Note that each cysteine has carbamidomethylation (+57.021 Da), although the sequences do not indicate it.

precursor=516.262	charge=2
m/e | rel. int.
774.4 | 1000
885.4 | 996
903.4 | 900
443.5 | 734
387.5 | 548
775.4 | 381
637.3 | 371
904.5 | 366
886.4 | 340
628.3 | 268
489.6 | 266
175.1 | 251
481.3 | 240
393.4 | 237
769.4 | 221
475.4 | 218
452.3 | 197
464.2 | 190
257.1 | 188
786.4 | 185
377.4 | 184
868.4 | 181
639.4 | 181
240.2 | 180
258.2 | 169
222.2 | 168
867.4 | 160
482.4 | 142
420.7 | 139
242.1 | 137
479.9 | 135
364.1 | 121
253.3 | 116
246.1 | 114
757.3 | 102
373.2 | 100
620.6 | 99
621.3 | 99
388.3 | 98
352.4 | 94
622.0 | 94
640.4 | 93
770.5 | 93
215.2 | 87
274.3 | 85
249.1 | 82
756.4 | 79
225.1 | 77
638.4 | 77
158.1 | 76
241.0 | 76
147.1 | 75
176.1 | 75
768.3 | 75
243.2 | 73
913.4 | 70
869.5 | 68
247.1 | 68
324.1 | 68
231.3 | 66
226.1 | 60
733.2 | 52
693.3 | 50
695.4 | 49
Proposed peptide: KEHDEFVK - 0.99
Chemical formula: C46H70N12O15 | Cleavages seen: 6 of 7 | Organism: Bacillus subtilis | Neutral mass: 1030.509 Da | Order not shown by the fragments: D4-E5
Annotated peaks:
ion	m/z
y6	774.4
b7	885.4
y7	903.4
b7^2 or y7-H2O^2	443.5
y6+i	775.4
y5	637.3
y7+i	904.5
b7+i	886.4
y3	393.4
b6-NH3	769.4
y7^2	452.3
b6	786.4
b7-NH3	868.4
b5	639.4
b2-H2O	240.2
b2	258.2
b7-H2O	867.4
y2	246.1
y6-NH3	757.3
b5-H2O	621.3
b5+i	640.4
b6-NH3+i	770.5
y6-H2O	756.4
y5+i	638.4
y1	147.1
b6-H2O	768.3
b7-NH3+i	869.5

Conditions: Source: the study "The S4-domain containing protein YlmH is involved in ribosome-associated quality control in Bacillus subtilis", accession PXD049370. Species sampled: Bacillus subtilis subsp. subtilis str. 168. Conditions of this sample: strain: 168; material: cells; medium: LB; extract: anti-FLAG affinity pull-down, in-gel tryptic digest. Peptides were generated by digestion with trypsin. What were the spectra measured on? Q Exactive Plus. Low-resolution MS/MS; allow 0.5 m/z on fragment masses.